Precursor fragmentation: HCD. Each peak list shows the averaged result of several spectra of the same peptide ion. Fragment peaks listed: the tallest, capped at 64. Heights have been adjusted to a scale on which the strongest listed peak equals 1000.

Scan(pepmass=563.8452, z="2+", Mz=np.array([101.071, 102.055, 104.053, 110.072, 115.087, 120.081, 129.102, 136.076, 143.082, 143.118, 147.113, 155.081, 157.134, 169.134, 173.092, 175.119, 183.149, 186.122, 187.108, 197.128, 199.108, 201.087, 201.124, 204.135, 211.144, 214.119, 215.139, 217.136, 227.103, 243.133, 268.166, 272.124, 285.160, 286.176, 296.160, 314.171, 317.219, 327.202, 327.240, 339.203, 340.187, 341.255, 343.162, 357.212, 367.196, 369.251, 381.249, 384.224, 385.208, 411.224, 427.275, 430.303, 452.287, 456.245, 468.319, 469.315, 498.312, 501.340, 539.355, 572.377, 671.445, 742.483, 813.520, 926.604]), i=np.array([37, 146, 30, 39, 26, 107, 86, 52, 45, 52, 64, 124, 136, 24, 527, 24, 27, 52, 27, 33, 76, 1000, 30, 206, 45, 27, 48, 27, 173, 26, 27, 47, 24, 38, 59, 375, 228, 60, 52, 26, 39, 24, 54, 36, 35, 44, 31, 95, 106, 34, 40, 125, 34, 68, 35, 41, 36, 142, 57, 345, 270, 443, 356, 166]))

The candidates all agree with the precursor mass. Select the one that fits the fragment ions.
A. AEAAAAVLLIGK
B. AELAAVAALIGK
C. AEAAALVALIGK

B.

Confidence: 0.99
Marked peaks: immonium E (102.06); internal-AA-CO (115.09); y1-H2O (129.10); internal-AA (143.08); y1 (147.11); a2 (173.09); y2-H2O (186.12); y2-NH3 (187.11); b2 (201.09); y2 (204.14); internal-EL-CO (215.14); internal-EL (243.13); a3 (286.18); b3-H2O (296.16); b3 (314.17); y3 (317.22); a4 (357.21); b4-H2O (367.20); internal-AALI (369.25); b4 (385.21); y4 (430.30); b5 (456.25); y5 (501.34); y6 (572.38); y7 (671.45); y8 (742.48); y9 (813.52); y10 (926.60)